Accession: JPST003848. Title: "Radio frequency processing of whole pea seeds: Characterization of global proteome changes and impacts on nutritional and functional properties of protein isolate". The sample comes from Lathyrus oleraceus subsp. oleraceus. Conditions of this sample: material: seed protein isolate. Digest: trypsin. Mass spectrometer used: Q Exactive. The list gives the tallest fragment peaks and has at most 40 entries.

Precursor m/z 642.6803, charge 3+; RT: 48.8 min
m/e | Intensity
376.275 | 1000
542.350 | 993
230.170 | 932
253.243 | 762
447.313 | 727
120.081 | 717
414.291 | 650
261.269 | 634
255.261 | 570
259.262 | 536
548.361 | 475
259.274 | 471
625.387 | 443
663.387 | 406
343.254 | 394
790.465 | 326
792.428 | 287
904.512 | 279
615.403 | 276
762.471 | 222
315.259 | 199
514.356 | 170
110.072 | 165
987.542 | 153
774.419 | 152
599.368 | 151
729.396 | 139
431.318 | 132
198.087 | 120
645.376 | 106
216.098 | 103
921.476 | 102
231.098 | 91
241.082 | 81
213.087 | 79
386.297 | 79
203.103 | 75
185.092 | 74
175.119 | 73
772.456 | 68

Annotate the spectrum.
376.275 → y1
542.350 → b3
230.170 → tag ion
447.313 → y2
120.081 → immonium F
414.291 → b2
548.361 → y3
625.387 → b4-H2O
663.387 → y4
343.254 → b1
790.465 → b5
792.428 → y5
904.512 → b6
762.471 → a5
315.259 → a1
514.356 → a3
987.542 → b7-H2O
774.419 → y5-H2O
198.087 → int NT-H2O
645.376 → y4-H2O
216.098 → int NT
921.476 → y6
231.098 → int TE
213.087 → int TE-H2O
386.297 → a2
203.103 → int TE-CO
772.456 → b5-H2O

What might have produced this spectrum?
(+229.16)-LAQTFNTEEDTAK(+229.16) - 99%

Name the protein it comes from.
Legumin J (LEGJ, P05692, Pisum sativum), residues 245 to 257; it is shared, with other genes numbering 3.

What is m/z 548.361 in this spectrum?
Peak m/z 548.361 -> y3: the last 3 residues (TAK), charge 1+.